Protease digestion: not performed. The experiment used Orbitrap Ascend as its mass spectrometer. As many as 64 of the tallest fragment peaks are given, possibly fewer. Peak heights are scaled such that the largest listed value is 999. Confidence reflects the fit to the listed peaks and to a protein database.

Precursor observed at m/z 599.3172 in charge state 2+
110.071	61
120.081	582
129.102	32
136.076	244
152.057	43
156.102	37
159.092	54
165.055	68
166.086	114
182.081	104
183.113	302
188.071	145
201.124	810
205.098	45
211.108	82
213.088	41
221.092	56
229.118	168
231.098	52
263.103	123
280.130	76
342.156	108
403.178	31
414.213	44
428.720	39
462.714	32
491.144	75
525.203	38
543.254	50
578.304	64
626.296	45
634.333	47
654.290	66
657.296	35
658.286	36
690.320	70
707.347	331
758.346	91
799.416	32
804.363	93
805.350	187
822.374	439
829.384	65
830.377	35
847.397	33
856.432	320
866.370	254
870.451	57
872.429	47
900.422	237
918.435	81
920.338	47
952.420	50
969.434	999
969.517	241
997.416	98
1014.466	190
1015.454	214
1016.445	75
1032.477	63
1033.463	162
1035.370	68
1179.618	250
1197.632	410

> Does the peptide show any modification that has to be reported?
No, none.

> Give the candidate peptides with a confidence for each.
EVIGSELKHW (confident)

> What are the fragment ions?
| m/z | ion |
|---|---|
| 110.07 | imm(H) |
| 159.09 | imm(W) |
| 201.12 | a2 |
| 205.10 | y1 |
| 211.11 | b2-H2O |
| 229.12 | b2 |
| 342.16 | y2 |
| 428.72 | y7++ |
| 799.42 | y6 |
| 856.43 | y7 |
| 969.52 | y8 |
| 1197.63 | prec |